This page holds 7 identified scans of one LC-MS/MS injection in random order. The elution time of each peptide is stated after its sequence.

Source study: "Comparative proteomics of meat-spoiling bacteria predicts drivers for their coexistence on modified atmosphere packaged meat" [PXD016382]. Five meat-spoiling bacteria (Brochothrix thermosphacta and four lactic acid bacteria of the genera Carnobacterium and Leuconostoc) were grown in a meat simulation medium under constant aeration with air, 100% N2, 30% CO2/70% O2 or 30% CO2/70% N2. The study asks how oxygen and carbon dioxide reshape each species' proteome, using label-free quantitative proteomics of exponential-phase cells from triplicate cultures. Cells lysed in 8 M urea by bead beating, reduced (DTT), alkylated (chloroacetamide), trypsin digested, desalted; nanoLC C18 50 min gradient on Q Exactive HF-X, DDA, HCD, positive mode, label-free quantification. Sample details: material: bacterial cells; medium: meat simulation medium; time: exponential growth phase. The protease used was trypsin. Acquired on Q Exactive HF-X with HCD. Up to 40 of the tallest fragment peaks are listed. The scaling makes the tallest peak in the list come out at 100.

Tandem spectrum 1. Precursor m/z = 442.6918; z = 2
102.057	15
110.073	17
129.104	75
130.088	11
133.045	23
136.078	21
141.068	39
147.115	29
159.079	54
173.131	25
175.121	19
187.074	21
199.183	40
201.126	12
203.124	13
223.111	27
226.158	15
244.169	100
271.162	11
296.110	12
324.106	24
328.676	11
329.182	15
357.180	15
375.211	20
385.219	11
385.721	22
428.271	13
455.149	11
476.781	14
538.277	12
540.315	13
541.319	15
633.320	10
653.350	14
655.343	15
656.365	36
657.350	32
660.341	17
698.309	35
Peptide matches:
  GEC[+57.0215]YMPK - almost certain, 99%
Interpreted peaks: 147.115 (y1) | 244.169 (y2) | 375.211 (y3) | 538.277 (y4) | 698.309 (y5) | 187.074 (b2) | 129.104 (y1-H2O) | 130.088 (y1-NH3) | 226.158 (y2-H2O) | 159.079 (a2) | 455.149 (internal C[+57.0215]YM) | 102.057 (immonium E) | 133.045 (immonium C(cam)) | 136.078 (immonium Y)
RT: 30.4 min

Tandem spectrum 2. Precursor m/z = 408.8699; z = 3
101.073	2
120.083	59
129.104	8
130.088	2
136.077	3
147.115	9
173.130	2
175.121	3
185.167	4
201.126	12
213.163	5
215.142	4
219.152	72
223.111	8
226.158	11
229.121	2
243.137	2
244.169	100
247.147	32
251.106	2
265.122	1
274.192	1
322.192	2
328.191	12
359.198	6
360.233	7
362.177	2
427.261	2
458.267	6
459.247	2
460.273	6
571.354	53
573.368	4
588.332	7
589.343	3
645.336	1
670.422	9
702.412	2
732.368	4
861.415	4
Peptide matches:
  ISYESWHFR - almost certain, 99%
Interpreted peaks: 175.121 (y1) | 322.192 (y2) | 645.336 (y4) | 732.368 (y5) | 861.415 (y6) | 201.126 (b2) | 173.130 (a2) | 120.083 (immonium F) | 136.077 (immonium Y)
Probably mixed in: FVLVDPK, 2+, precursor 409.25. Ions: 147.115 (y1) | 244.169 (y2) | 247.147 (b2) | 359.198 (y3) | 360.233 (b3) | 458.267 (y4) | 571.354 (y5) | 670.422 (y6)
RT: 43.9 min

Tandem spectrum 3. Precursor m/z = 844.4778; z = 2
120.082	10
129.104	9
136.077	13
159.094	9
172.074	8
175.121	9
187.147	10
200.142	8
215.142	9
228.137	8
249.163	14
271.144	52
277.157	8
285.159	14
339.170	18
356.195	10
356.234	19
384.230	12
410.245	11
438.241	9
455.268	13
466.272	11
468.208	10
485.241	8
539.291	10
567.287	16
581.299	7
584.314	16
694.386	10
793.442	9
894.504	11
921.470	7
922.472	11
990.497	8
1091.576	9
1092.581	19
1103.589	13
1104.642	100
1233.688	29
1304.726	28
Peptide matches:
  VGNLAEPITVLDFATK - almost certain, 99%
Interpreted peaks: 466.272 (y4) | 581.299 (y5) | 694.386 (y6) | 894.504 (y8) | 1104.642 (y10) | 1233.688 (y11) | 1304.726 (y12) | 271.144 (b3) | 384.230 (b4) | 455.268 (b5) | 584.314 (b6) | 438.241 (b5-NH3) | 567.287 (b6-NH3) | 129.104 (a2) | 356.234 (a4) | 172.074 (internal GN) | 187.147 (internal IT-CO) | 200.142 (internal NL-CO) | 215.142 (internal IT) | 228.137 (internal NL) | 285.159 (internal GNL) | 356.195 (internal GNLA) | 120.082 (immonium F)
RT: 60.7 min

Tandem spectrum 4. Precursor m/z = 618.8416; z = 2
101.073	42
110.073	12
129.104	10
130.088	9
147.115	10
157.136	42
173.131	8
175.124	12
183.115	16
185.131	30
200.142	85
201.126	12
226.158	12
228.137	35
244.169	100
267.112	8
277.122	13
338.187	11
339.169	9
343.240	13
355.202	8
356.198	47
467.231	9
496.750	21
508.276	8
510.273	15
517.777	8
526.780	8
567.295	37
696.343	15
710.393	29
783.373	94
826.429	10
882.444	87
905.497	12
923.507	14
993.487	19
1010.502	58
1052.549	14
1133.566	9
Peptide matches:
  ALENVSIHEPK - almost certain, 99%
Interpreted peaks: 147.115 (y1) | 244.169 (y2) | 510.273 (y4) | 710.393 (y6) | 923.507 (y8) | 1052.549 (y9) | 526.780 (y9(2+)) | 185.131 (b2) | 129.104 (y1-H2O) | 130.088 (y1-NH3) | 226.158 (y2-H2O) | 355.202 (y3-H2O) | 905.497 (y8-H2O) | 517.777 (y9-H2O(2+)) | 157.136 (a2) | 338.187 (internal SIH) | 467.231 (internal SIHE) | 110.073 (immonium H)
RT: 34.9 min

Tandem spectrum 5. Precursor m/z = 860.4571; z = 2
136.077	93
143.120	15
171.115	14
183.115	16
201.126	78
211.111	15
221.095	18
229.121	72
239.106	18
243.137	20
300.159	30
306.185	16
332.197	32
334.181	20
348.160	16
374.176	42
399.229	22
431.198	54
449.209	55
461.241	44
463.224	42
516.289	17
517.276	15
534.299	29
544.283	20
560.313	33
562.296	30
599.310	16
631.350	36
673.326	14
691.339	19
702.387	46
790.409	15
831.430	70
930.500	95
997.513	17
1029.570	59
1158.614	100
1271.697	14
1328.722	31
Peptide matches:
  EVYGIEVVEAAVENAK - almost certain, 99%
Interpreted peaks: 332.197 (y3) | 461.241 (y4) | 560.313 (y5) | 631.350 (y6) | 702.387 (y7) | 831.430 (y8) | 930.500 (y9) | 1029.570 (y10) | 1158.614 (y11) | 1271.697 (y12) | 1328.722 (y13) | 229.121 (b2) | 449.209 (b4) | 562.296 (b5) | 691.339 (b6) | 790.409 (b7) | 211.111 (b2-H2O) | 374.176 (b3-H2O) | 431.198 (b4-H2O) | 544.283 (b5-H2O) | 673.326 (b6-H2O) | 201.126 (a2) | 534.299 (a5) | 143.120 (internal GI-CO) | 171.115 (internal GI) | 221.095 (internal YG) | 243.137 (internal IE) | 300.159 (internal GIE) | 334.181 (internal YGI) | 399.229 (internal GIEV) | 463.224 (internal YGIE) | 136.077 (immonium Y)
RT: 61.3 min

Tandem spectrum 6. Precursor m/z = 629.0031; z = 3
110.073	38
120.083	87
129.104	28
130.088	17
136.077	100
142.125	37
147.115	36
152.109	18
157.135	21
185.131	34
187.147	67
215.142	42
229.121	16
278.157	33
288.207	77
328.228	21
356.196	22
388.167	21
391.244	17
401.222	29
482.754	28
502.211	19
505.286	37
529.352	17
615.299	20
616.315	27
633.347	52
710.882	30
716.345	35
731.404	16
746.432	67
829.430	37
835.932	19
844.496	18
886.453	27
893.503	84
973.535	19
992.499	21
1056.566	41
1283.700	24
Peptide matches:
  LTSYHNLYFLQNLMK - almost certain, 99%
Interpreted peaks: 147.115 (y1) | 278.157 (y2) | 391.244 (y3) | 505.286 (y4) | 633.347 (y5) | 746.432 (y6) | 893.503 (y7) | 1056.566 (y8) | 1283.700 (y10) | 710.882 (y11(2+)) | 835.932 (y13(2+)) | 886.453 (y14(2+)) | 215.142 (b2) | 716.345 (b6) | 829.430 (b7) | 992.499 (b8) | 129.104 (y1-H2O) | 130.088 (y1-NH3) | 616.315 (y5-NH3) | 187.147 (a2) | 356.196 (internal LQN) | 388.167 (internal SYH) | 502.211 (internal SYHN) | 110.073 (immonium H) | 120.083 (immonium F) | 136.077 (immonium Y)
RT: 57.7 min

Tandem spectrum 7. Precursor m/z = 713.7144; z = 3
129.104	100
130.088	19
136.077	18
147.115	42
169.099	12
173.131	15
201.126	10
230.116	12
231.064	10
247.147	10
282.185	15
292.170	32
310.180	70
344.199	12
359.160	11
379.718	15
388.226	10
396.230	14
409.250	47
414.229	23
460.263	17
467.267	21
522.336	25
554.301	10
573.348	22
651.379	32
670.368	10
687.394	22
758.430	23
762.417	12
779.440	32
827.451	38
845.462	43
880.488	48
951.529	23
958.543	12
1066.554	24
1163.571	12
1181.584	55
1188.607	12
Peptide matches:
  KYPALNASIDDATQEIVYK - almost certain, 99%
Interpreted peaks: 147.115 (y1) | 310.180 (y2) | 409.250 (y3) | 522.336 (y4) | 651.379 (y5) | 779.440 (y6) | 880.488 (y7) | 951.529 (y8) | 1066.554 (y9) | 1181.584 (y10) | 292.170 (b2) | 460.263 (b4) | 573.348 (b5) | 687.394 (b6) | 344.199 (b6(2+)) | 758.430 (b7) | 379.718 (b7(2+)) | 845.462 (b8) | 958.543 (b9) | 1188.607 (b11) | 129.104 (y1-H2O) | 130.088 (y1-NH3) | 762.417 (y6-NH3) | 467.267 (y8-H2O(2+)) | 1163.571 (y10-H2O) | 670.368 (b6-NH3) | 827.451 (b8-H2O) | 414.229 (b8-H2O(2+)) | 169.099 (internal PA) | 173.131 (internal SI-CO) | 201.126 (internal SI) | 230.116 (internal TQ) | 231.064 (internal DD) | 282.185 (internal PAL) | 359.160 (internal TQE) | 396.230 (internal PALN) | 554.301 (internal PALNAS) | 136.077 (immonium Y)
RT: 49.8 min